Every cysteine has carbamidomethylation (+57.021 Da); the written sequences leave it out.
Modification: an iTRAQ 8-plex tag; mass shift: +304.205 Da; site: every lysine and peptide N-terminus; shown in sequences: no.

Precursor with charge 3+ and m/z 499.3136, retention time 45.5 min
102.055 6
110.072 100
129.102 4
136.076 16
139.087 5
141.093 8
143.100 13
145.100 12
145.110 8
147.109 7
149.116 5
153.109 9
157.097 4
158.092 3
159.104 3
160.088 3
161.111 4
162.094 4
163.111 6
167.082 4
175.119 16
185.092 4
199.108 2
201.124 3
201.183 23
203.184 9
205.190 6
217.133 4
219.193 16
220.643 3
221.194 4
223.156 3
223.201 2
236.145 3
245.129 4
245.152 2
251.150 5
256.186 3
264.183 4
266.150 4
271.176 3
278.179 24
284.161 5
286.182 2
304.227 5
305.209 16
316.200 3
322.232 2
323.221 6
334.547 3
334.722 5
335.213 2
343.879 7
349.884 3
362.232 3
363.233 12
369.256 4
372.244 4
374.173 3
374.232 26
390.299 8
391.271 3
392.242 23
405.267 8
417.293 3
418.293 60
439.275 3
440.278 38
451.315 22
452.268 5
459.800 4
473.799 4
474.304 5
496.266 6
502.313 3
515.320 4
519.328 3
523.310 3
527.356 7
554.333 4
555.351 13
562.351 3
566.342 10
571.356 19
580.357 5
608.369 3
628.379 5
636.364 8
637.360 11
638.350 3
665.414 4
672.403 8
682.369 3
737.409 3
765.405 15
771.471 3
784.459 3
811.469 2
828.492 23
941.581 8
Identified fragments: imm H 110.07, y1-NH3+ 158.09, y1+ 175.12, internal PSV-H2O 266.15, y2-NH3+ 271.18, b2++ 278.18, internal PSV 284.16, y5++ 286.18, b3++ 334.72, b4++ 363.23, a1+ 390.30, b1+ 418.29, y4+ 474.30, a2+ 527.36, y5-NH3+ 554.33, b2+ 555.35, y5+ 571.36, y6+ 672.40, y7+ 771.47, y8-NH3+ 811.47, y8+ 828.49, y9+ 941.58
Assignment: LHLGVTPSVIR, almost certain
PTMs: only the fixed ones; Molecular formula: C61[13C]7H118N19[15N]O17; Theoretical neutral mass: 1494.9189 Da; Mass error: +0.0 ppm; Explained intensity: 40%; Bond coverage: 8 of 10; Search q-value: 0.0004; Source protein: Tripeptidyl-peptidase 1 (TPP1, O14773); Measured neutral mass: 1494.919 Da; Peptide ends: one end was not made by the enzyme; Order taken from the database: S8-I10

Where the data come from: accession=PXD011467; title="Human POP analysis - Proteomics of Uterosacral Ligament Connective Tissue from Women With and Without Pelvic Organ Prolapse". The material is from Homo sapiens. Sample conditions: material: uterosacral ligament connective tissue. Protease for the digest: trypsin. Mass spectrometer used: Q Exactive.